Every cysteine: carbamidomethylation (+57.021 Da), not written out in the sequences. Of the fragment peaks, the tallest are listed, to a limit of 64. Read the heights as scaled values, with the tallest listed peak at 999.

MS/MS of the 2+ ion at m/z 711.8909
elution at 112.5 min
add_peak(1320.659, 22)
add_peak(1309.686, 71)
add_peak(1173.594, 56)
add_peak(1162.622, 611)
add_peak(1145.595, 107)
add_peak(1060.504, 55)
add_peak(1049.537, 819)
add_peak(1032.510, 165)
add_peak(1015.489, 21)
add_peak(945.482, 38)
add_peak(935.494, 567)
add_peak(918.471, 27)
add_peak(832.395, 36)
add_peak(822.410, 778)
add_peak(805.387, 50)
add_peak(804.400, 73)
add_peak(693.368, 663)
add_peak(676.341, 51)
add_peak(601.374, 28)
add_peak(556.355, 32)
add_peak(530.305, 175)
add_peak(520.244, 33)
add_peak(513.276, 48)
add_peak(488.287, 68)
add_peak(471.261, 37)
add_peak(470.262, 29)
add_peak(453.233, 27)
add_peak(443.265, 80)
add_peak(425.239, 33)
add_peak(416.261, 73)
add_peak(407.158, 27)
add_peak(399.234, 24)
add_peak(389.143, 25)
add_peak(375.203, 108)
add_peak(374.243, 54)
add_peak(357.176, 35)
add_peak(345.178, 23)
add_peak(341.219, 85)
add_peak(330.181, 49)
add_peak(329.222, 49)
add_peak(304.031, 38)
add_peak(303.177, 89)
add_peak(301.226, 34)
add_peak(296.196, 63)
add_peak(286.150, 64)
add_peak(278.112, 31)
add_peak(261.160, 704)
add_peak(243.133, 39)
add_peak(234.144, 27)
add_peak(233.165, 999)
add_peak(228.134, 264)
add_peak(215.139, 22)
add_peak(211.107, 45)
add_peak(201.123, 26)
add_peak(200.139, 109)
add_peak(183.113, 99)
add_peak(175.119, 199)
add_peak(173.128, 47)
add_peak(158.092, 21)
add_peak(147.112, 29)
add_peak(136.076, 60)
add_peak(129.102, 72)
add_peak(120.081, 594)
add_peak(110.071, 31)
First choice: LFLNLEYNLQR
Probability: 0.99
Modified residues: none | Molecular formula: C66H103N17O18 | Error: +0.4 ppm | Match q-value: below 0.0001 | Source protein: Transcription termination/antitermination protein NusA (nusA, A0AAI8MLH6) | Position in protein: 113-123 | Species: Helicobacter cinaedi
Fragment annotation: 120.08 = F immonium; 136.08 = Y immonium; 158.09 = y1-NH3; 175.12 = y1; 200.14 = int(LN-CO); 215.14 = int(LE-CO); 228.13 = int(LN); 233.17 = a2; 243.13 = int(LE); 261.16 = b2; 278.11 = int(YN); 286.15 = y2-NH3; 303.18 = y2; 341.22 = int(LNL); 357.18 = int(NLE); 374.24 = b3; 375.20 = int(FLN); 389.14 = int(EYN-H2O); 399.23 = y3-NH3; 407.16 = int(EYN); 416.26 = y3; 470.26 = int(LNLE); 471.26 = b4-NH3; 488.29 = b4; 513.28 = y4-NH3; 520.24 = int(NLEY); 530.31 = y4; 601.37 = b5; 676.34 = y5-NH3; 693.37 = y5; 804.40 = y6-H2O; 805.39 = y6-NH3; 822.41 = y6; 918.47 = y7-NH3; 935.49 = y7; 1032.51 = y8-NH3; 1049.54 = y8; 1145.60 = y9-NH3; 1162.62 = y9; 1309.69 = y10

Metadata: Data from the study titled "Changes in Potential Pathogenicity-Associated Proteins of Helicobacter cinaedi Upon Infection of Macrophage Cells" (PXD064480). Species: Helicobacter cinaedi CCUG 18818 = ATCC BAA-847. The sample: strain: ATCC BAA-847. The digesting enzyme was trypsin. Measured on Q Exactive HF.